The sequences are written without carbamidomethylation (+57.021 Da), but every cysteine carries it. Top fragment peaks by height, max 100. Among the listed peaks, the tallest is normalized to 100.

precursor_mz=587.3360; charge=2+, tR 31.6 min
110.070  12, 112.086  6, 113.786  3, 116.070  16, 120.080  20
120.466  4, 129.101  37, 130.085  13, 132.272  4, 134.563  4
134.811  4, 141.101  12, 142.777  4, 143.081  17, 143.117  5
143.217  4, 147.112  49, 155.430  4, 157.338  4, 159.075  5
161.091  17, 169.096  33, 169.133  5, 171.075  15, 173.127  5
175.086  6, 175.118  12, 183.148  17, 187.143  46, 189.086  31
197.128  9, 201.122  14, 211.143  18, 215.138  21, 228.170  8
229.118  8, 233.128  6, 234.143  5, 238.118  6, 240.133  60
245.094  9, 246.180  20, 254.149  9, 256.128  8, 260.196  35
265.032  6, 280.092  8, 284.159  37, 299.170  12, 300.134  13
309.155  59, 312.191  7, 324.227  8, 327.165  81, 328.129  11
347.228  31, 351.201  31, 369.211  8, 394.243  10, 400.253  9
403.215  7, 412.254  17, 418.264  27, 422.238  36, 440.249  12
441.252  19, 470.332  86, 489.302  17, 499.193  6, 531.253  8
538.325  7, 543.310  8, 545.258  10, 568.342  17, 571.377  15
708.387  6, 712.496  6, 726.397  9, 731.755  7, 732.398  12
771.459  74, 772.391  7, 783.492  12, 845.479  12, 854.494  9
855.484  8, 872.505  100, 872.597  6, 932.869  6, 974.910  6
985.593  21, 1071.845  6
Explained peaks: 147.11 y1, 260.20 y2, 470.33 y4, 571.38 y5, 771.46 y7, 872.51 y8, 985.59 y9, 189.09 b2, 403.22 b4, 129.10 y1-H2O, 130.09 y1-NH3, 854.49 y8-H2O, 855.48 y8-NH3, 171.08 b2-H2O, 284.16 b3-H2O, 161.09 a2, 312.19 internal TPI, 324.23 internal PIL
Assignment: STITGE(+14.02)TPILK
Conf.: 90%
Mods: methylation on E6
Formula: C52H92N12O18
Calculated mass: 1172.6653 Da
Matched intensity: 36%
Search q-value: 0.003
Protein: Methionine--tRNA ligase (metG, A5FLM7)
Order taken from the database: S1-T2, G5-E6, P8-I9

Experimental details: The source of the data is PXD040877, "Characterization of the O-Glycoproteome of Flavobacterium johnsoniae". Sampled organism(s): Flavobacterium johnsoniae UW101. Conditions of this sample: strain: UW101; material: soluble fraction; extract: SDS-PAGE gel bands, trypsin digest. The enzyme used for digestion was trypsin. MS instrument: Orbitrap Fusion Lumos.